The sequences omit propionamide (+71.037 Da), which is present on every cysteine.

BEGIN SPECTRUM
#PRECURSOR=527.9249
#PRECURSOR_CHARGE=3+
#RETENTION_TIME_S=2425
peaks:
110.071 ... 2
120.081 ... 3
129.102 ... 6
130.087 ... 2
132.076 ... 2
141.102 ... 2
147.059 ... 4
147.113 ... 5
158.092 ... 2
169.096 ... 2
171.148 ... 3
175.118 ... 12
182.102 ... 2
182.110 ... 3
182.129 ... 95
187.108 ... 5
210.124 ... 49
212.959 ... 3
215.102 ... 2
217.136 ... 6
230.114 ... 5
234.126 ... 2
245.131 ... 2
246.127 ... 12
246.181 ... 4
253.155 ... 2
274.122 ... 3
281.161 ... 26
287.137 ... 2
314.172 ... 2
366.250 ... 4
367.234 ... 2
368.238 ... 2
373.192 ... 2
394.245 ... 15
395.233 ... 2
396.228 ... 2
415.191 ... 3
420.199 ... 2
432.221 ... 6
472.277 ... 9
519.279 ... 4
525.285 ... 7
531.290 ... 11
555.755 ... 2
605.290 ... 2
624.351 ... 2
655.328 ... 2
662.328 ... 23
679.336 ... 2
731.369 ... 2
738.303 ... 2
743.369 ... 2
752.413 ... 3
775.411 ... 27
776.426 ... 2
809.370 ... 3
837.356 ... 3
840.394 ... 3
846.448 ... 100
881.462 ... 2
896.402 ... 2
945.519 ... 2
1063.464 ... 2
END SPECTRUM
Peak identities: 147.113 y1 +K, 246.181 y2 +V, 472.277 y4 +PE, 420.199 y7++ +HDD, 896.402 y8 +G, 605.290 y11++ +VDV, 274.122 b2 +CV, 373.192 b3 +V, 743.369 b7, 555.755 b10++ +HDD, 129.102 y1-H2O, 130.087 y1-NH3, 147.059 a1, 246.127 a2, 110.071 imm H
Peptide matches: {"CVVVDVGHDDPEVK": "85%"}
Mass error: +1.5 ppm | Bonds covered: 7 of 13 | Protein match: Ig-like domain-containing protein (A0A3Q1M3L6) | Taxon: Bos taurus | Precursor neutral mass: 1580.753 Da | Specificity: one end was not made by the enzyme

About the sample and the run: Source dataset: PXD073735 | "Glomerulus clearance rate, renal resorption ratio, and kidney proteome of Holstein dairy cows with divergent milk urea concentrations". Taxon: Bos taurus. Experimental condition: strain: German Holstein; material: kidney cortex and medulla; medium: total mixed ration, 15% crude protein. The digest was prepared with trypsin. MS/MS acquired on Q Exactive HF.